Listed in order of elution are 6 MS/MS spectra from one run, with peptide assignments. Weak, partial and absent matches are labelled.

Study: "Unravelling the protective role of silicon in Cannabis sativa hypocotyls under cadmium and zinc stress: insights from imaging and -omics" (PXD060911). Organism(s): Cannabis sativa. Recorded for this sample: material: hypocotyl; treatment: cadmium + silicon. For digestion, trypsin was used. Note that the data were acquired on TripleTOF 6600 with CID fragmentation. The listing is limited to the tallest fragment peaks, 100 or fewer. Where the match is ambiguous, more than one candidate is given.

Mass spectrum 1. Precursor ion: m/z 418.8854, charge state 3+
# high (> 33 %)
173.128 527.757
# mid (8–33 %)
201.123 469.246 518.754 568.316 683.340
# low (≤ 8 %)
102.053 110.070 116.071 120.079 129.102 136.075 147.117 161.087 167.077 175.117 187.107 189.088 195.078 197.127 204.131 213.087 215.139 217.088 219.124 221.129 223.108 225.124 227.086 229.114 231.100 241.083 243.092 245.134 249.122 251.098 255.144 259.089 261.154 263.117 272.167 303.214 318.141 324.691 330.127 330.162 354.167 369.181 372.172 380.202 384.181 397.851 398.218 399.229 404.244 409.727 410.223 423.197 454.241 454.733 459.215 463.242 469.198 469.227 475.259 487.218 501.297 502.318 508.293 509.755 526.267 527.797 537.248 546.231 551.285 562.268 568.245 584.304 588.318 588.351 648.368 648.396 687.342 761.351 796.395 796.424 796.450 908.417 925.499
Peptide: SLEELDVAHNK (prob. 99%)
Identified fragments: 173.13 (a2), 527.76 (y9^2), 518.75 (y9-18^2), 201.12 (b2), 683.34 (y6), 469.25 (y4), 568.32 (y5), 261.15 (y2), 398.22 (y3), 259.09 (int. EE), 796.42 (y7), 241.08 (int. EE-18), 463.24 (y8^2), 584.30 (y10^2), 110.07 (immonium H), 129.10 (y1-18), 454.24 (y8-18^2), 330.16 (b3), 372.17 (int. LEE), 423.20 (int. DVAH), 102.05 (immonium E), 229.11 (int. LD), 459.22 (b4), 380.20 (y3-18), 454.73 (y8-17^2), 551.29 (y5-17)

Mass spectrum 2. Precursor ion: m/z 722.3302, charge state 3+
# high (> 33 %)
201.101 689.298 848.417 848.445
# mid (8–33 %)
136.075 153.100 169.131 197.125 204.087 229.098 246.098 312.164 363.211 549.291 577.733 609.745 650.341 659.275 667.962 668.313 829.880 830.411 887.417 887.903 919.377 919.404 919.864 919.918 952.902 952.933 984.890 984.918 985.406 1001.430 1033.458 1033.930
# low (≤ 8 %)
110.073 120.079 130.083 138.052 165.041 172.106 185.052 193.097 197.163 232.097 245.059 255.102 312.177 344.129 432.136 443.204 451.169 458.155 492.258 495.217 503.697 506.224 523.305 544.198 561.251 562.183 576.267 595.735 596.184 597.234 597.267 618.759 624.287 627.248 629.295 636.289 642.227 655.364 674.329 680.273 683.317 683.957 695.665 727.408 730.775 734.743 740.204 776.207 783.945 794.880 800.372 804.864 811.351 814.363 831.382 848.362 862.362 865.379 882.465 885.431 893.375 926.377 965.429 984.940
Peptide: VPMDNM[+15.9949]NMRPDPTTGYPGR (prob. 75%) or VPMDNMNM[+15.9949]RPDPTTGYPGR (prob. 15%)
Identified fragments, taking the likeliest candidate: 848.42 (y8), 689.30 (y18^3), 919.40 (y16^2), 984.92 (y17^2), 136.08 (immonium Y), 197.13 (b2), 312.16 (y3-17), 659.28 (b11^2), 169.13 (a2), 830.41 (y8-18), 1033.46 (y18^2), 344.13 (int. PMD), 443.20 (b4), 492.26 (y4), 674.33 (y12^2), 804.86 (y14^2)

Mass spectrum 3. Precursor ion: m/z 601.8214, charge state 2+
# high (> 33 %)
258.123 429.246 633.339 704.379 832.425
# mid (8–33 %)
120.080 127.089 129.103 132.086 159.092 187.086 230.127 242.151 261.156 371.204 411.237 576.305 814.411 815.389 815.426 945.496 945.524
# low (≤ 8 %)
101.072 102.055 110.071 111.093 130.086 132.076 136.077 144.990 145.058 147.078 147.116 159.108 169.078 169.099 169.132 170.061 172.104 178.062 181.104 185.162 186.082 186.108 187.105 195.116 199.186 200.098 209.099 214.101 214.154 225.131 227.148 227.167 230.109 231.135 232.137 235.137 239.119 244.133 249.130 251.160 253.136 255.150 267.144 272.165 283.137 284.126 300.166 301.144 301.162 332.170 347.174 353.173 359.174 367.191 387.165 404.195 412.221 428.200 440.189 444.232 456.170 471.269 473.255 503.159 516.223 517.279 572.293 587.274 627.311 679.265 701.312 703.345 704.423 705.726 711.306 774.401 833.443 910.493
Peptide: AWIQAGFPANK (prob. 99%)
Identified fragments: 258.12 (b2), 429.25 (y4), 704.38 (y7), 633.34 (y6), 832.43 (y8), 945.52 (y9), 815.39 (y8-17), 230.13 (a2), 261.16 (y2), 371.20 (b3), 120.08 (immonium F), 129.10 (y1-18), 242.15 (int. IQ), 411.24 (y4-18), 159.09 (immonium W), 576.31 (y5), 412.22 (y4-17), 130.09 (y1-17), 473.26 (y9^2), 101.07 (immonium Q), 169.10 (int. PA), 214.15 (int. IQ-28), 244.13 (y2-17), 404.20 (int. QAGF), 774.40 (b7)

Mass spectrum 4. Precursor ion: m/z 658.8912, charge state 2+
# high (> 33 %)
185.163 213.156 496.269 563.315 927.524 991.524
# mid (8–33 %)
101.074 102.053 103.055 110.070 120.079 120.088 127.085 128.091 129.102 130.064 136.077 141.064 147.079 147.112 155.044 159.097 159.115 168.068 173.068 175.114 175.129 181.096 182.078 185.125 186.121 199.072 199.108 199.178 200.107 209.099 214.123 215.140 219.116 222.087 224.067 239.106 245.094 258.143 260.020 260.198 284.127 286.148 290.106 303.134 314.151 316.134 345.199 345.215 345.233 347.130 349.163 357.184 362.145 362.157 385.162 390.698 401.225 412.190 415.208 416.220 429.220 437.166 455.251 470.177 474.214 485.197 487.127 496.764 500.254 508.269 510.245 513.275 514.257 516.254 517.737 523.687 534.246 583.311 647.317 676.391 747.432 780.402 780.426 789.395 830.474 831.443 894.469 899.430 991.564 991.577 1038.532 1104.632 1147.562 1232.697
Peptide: VLLPM[+15.9949]AIFAPTK (prob. 99%)
Identified fragments: 213.16 (b2), 991.52 (y9), 496.27 (y9^2), 927.52 (y9-64), 185.16 (a2), 563.32 (y5), 120.08 (immonium F), 345.22 (y3), 747.43 (y7), 894.47 (y8), 129.10 (y1-18), 830.47 (y8-64), 647.32 (int. PM[+15.9949]AIFA), 676.39 (y6), 1104.63 (y10), 147.11 (y1)

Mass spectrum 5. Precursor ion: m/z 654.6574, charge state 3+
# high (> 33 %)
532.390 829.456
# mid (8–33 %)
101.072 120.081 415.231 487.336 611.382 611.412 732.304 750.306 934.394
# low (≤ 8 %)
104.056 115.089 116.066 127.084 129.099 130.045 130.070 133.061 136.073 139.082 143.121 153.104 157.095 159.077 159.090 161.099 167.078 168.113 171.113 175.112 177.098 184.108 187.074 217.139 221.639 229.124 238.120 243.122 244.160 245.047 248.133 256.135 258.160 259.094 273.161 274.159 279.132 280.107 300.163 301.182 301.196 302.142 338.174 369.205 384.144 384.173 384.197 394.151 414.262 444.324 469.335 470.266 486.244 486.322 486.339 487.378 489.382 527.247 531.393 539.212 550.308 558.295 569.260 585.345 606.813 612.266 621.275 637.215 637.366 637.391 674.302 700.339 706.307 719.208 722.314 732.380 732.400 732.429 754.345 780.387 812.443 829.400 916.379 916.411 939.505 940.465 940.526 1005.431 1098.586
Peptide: LGMFDGEPSAQPFGNLGPK (prob. 99%)
Identified fragments: 829.46 (y8), 750.31 (b7), 101.07 (immonium Q), 415.23 (y8^2), 120.08 (immonium F), 732.30 (b7-18), 934.39 (b9), 732.40 (y7), 585.35 (y6), 143.12 (a2), 301.18 (y3), 722.31 (a7), 104.06 (immonium M), 621.28 (b6), 1005.43 (b10), 558.30 (y11^2), 606.81 (y12^2), 812.44 (y8-17), 916.38 (b9-18), 916.41 (y18-17^2), 153.10 (b2-18), 171.11 (b2), 274.16 (a3)

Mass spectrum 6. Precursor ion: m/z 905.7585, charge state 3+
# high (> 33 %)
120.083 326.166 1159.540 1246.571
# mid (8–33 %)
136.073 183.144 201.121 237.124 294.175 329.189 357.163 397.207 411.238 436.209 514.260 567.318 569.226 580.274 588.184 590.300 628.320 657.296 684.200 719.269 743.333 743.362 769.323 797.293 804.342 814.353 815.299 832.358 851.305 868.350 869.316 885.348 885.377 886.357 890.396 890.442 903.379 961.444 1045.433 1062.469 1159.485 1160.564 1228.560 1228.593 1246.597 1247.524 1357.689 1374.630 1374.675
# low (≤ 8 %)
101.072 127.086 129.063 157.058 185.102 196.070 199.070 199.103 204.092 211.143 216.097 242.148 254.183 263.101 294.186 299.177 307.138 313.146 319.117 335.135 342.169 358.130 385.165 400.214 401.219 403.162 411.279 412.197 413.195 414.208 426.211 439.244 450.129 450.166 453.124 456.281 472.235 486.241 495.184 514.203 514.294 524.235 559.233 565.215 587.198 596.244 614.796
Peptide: SSGSGDNNLAPLDIQSPTAFDNGYFK (prob. 99%)
Identified fragments: 1159.54 (y10), 1246.57 (y11), 120.08 (immonium F), 961.44 (y8), 1062.47 (y9), 514.26 (y4), 885.38 (b10-18), 886.36 (b10-17), 136.07 (immonium Y), 580.27 (y10^2), 628.32 (y5), 743.33 (y6), 890.40 (y7), 1374.63 (y12), 588.18 (b7-17), 903.38 (b10), 1228.56 (b13), 397.21 (int. APLD), 719.27 (b8), 804.34 (a9), 832.36 (b9), 101.07 (immonium Q), 157.06 (b2-18), 294.19 (y2), 335.14 (int. NGY), 358.13 (b5-18), 587.20 (b7-18), 614.80 (y11-18^2)